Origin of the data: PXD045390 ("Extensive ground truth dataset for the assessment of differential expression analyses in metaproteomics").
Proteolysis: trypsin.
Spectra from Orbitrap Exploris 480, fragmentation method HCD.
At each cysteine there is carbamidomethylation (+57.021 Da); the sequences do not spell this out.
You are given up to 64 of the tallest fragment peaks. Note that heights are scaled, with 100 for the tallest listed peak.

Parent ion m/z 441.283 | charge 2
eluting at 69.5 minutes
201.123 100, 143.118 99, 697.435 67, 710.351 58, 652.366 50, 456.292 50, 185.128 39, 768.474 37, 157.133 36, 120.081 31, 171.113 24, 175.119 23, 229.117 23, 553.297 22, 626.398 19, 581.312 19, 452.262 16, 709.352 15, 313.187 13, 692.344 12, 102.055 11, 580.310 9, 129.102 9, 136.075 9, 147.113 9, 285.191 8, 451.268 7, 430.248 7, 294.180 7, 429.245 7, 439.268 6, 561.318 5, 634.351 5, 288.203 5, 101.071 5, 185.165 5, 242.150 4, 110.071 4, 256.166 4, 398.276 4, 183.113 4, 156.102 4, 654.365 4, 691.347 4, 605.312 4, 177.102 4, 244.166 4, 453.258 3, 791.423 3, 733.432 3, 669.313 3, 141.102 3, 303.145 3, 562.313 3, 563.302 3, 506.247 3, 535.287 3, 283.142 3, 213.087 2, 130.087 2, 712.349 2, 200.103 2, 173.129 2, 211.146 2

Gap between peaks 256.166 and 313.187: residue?
gap=57.021; residue=glycine (G); residue mass=57.021

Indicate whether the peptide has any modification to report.
None to report.

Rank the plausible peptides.
IAAGIPLAR
Probability: 0.90
Other possibilities: LAAGLPLAR 0.05
These differ only by I and L, which have the same mass.

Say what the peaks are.
a2+ 157.133, y1+ 175.119, b2+ 185.128, int. AAG 200.103, int. AGI 242.150, b3+ 256.166, y5++ 285.191, b4+ 313.187, y4-NH3+ 439.268, y4+ 456.292, y6+ 626.398, y7+ 697.435, y8+ 768.474